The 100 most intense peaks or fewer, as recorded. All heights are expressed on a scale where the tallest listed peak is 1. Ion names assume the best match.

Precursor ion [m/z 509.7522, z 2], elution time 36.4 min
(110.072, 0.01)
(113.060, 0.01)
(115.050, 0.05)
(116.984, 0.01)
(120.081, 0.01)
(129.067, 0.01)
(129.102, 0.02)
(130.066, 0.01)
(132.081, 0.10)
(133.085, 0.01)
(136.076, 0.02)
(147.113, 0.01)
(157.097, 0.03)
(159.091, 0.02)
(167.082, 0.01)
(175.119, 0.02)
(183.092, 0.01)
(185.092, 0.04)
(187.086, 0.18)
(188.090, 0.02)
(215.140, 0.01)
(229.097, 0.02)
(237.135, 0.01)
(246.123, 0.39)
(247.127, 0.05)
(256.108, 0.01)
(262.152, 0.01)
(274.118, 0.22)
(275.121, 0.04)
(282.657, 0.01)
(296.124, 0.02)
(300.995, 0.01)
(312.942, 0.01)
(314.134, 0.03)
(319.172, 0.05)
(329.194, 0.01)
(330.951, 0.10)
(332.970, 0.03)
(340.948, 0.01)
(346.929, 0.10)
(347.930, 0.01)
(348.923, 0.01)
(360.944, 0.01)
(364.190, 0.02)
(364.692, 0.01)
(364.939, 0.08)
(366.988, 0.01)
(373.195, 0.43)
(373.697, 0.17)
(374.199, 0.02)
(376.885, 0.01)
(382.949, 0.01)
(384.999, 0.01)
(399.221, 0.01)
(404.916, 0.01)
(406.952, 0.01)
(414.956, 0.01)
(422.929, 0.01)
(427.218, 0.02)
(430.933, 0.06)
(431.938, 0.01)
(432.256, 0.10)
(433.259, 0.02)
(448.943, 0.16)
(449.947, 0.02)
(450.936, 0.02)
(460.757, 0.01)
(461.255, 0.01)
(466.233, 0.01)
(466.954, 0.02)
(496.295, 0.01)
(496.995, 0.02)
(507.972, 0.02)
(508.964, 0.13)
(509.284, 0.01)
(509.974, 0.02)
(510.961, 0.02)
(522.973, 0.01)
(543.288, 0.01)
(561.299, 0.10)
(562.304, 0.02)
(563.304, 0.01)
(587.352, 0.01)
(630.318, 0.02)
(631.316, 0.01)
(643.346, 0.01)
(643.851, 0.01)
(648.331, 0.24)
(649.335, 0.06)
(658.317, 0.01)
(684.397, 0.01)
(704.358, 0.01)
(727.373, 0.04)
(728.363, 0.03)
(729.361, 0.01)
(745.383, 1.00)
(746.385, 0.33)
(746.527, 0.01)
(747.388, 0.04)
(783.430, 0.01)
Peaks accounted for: 175.119 is y1 +R | 262.152 is y2 +S | 319.172 is y3 +G | 432.256 is y4 +L | 561.299 is y5 +E | 648.331 is y6 +S | 745.383 is y7 +P | 373.195 is y7(2+) | 466.233 is y8(2+) +W | 274.118 is b2 +SW | 543.288 is y5-18 | 630.318 is y6-18 | 727.373 is y7-18 | 728.363 is y7-17 | 364.190 is y7-18(2+) | 256.108 is b2-18 | 246.123 is a2 | 157.097 is internal PS-28 | 167.082 is internal PS-18 | 185.092 is internal PS | 296.124 is internal PSE-18 | 314.134 is internal PSE | 427.218 is internal PSEL | 159.091 is immonium W | 247.127 is a2+i | 275.121 is b2+i | 364.692 is y7-18(2+)+i | 373.697 is y7(2+)+i | 374.199 is y7(2+)+2i | 433.259 is y4+i | 562.304 is y5+i | 563.304 is y5+2i | 631.316 is y6-18+i | 649.335 is y6+i | 729.361 is y7-17+i | 746.385 is y7+i | 747.388 is y7+2i
Sequence: SWPSELGSR (99%)
Chemical formula: C44H67N13O15
Calculated mass: 1017.4880 Da
Matched intensity: 70%
Bond coverage: 8 of 8
From protein: Protein Daple (CCDC88C, Q9P219)
Organism: Homo sapiens
Order taken from the database: none

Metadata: The sample was prepared from Homo sapiens. Proteolytic enzyme: trypsin. Fragmented using HCD.